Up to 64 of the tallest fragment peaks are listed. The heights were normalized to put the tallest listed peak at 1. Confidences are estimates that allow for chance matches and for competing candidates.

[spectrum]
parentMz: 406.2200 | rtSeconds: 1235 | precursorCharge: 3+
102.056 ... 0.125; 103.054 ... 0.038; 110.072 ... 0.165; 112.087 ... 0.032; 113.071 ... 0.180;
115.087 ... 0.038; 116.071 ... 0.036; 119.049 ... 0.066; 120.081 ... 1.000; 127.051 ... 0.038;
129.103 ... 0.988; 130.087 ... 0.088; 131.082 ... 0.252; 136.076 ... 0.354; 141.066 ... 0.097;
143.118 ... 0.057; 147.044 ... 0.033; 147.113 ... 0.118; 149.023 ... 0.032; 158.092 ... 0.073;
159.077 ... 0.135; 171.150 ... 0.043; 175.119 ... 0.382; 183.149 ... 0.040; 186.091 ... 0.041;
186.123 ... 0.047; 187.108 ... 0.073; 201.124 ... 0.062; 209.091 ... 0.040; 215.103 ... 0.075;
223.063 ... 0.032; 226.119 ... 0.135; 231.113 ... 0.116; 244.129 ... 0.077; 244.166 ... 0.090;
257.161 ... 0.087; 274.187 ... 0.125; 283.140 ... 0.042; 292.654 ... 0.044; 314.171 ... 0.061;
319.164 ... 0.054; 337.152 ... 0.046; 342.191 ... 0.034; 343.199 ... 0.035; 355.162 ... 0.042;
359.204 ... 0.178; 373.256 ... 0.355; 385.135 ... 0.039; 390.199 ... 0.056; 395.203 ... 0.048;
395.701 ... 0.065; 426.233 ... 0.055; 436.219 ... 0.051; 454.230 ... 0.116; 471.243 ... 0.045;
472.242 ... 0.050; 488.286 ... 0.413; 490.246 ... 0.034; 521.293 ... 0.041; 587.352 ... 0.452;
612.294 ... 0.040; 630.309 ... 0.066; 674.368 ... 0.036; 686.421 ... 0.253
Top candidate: GTEDKVVDVVR 0.90
Chemical formula: C51H89N15O19
Mass error: -6.4 ppm
Cleavages seen: 7 of 10
Protein's organism: Homo sapiens
Precursor neutral mass: 1215.638 Da
Fragment ions: Imm-E = 102.056, Imm-R-17 = 112.087, a(2) = 131.082, b(2)-18 = 141.066, y(1)-17 = 158.092, b(2) = 159.077, y(1) = 175.119, y(2)-17 = 257.161, y(2) = 274.187, internal VVD = 314.171, internal DKV = 343.199, y(3) = 373.256, b(4)-18 = 385.135, b(9)(2+) = 472.242, y(4) = 488.286, y(5) = 587.352, b(6)-18 = 612.294, b(6) = 630.309, y(6) = 686.421

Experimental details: The sample comes from Homo sapiens. Experimental condition: material: peripheral blood mononuclear cells; treatment: inflammatory stimulation; extract: cytoplasmic protein fraction; method: Q Exactive, shotgun LC-MS/MS. Digested with trypsin. For these spectra the fragmentation method was HCD.